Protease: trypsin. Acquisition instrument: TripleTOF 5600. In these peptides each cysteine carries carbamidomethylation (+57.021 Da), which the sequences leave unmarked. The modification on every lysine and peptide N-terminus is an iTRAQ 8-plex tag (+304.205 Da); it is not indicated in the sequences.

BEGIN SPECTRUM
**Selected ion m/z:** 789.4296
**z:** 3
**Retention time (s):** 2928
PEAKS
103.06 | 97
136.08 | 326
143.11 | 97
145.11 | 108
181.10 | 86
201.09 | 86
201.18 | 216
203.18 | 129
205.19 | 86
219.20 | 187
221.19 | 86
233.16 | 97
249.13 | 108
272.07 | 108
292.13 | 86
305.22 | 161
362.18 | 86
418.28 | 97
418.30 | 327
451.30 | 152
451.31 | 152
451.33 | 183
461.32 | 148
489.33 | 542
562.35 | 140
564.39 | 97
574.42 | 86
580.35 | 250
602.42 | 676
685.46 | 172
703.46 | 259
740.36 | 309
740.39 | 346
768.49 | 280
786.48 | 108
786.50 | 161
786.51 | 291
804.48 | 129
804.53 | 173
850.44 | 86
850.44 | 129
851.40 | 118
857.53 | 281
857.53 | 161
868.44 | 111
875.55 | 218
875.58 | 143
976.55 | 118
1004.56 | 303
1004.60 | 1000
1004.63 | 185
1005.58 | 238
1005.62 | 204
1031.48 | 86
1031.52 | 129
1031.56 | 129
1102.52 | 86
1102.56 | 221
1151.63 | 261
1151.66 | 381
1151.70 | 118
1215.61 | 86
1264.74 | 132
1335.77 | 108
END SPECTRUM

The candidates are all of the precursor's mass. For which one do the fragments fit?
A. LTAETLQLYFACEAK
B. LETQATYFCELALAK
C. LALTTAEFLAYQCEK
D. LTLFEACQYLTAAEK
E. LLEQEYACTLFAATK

Answer: C
The counts of b and y ions that match are 2 for A, 2 for B, 16 for C, 3 for D and 3 for E.

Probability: 0.99
Assignments:
imm Y 136.08
y3-NH3++ 362.18
b1+ 418.30
y1+ 451.31
b2+ 489.33
y2-H2O+ 562.35
a3+ 574.42
y2+ 580.35
b3+ 602.42
b4-H2O+ 685.46
b4+ 703.46
y3+ 740.39
b5-H2O+ 786.50
b5+ 804.53
y4-H2O+ 850.44
b6-H2O+ 857.53
y4+ 868.44
b6+ 875.55
b7+ 1004.60
y5+ 1031.52
y6+ 1102.56
b8+ 1151.66
b9+ 1264.74
b10+ 1335.77